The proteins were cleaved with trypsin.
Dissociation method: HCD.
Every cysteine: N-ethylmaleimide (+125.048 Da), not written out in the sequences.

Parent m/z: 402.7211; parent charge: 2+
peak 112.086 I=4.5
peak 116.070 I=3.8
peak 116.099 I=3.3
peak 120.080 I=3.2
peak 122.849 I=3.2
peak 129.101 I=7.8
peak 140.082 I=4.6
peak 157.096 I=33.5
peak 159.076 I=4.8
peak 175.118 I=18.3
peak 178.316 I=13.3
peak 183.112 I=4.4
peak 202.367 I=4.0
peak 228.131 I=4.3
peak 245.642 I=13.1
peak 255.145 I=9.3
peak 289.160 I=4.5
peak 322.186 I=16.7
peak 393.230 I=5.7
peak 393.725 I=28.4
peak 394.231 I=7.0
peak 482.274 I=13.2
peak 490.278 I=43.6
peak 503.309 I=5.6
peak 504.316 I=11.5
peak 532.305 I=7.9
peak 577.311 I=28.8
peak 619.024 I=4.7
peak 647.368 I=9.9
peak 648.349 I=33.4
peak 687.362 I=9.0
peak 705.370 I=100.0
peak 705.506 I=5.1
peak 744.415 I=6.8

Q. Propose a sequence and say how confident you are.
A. {"VGASPFAR": 0.99}

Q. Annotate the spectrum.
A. 175.12 = y1+ +R | 393.23 = y3+ +FA | 490.28 = y4+ +P | 245.64 = y4++ | 577.31 = y5+ +S | 289.16 = y5++ | 648.35 = y6+ +A | 705.37 = y7+ +G | 157.10 = b2+ +VG | 228.13 = b3+ +A | 687.36 = y7-H2O+ | 129.10 = a2+ | 159.08 = int AS | 112.09 = immonium R-NH3 | 120.08 = immonium F

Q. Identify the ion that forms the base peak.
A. At m/z 705.370: y7+, corresponding to the last 7 residues (GASPFAR), charge 1+.

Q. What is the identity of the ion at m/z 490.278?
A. What appears at m/z 490.278 is y4+, namely the last 4 residues (PFAR), charge 1+.

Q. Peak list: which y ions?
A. y1, y3, y4, y5, y6 and y7.

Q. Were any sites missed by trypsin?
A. None were missed.